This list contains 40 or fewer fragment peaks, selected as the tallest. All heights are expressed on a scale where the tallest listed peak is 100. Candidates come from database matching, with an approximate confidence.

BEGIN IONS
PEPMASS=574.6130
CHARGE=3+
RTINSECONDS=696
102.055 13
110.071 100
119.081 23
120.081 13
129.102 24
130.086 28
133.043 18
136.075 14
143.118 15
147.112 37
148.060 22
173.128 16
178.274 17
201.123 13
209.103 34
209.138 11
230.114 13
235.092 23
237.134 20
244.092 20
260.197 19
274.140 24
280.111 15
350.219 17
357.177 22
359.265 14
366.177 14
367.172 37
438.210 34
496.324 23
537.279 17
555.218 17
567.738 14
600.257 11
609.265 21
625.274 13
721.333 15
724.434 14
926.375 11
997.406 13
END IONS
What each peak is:
mz,ion
147.112,y1+ +K
260.197,y2+ +L
359.265,y3+ +V
496.324,y4+ +H
724.434,y6+ +DI
230.114,b2+ +TQ
367.172,b3+ +H
438.210,b4+ +A
537.279,b5+ +V
129.102,y1-H2O+
130.086,y1-NH3+
350.219,int. IHV
357.177,int. AVEG
366.177,int. DIH
102.055,imm(E)
110.071,imm(H)
133.043,imm(C(cam))
Suggested sequence: TQHAVEGDC(cam)DIHVLK
How sure: 99%
Modified residues: carbamidomethylation on C9
Chemical formula: C72H116N22O25S
Monoisotopic mass: 1720.8203 Da
Mass error: -1.8 ppm
Intensity explained: 53%
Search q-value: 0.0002
Residues the ladder does not order: T1-Q2, E6-C9, D10-I11

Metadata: Sample species: Homo sapiens. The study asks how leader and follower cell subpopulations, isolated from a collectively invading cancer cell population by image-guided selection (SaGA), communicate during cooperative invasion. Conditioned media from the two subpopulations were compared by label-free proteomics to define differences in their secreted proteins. The sample: material: conditioned medium; strain: follower subpopulation. Proteins were digested with trypsin. Fragmentation: HCD; instrument: Thermo Orbitrap Fusion Lumos Tribrid.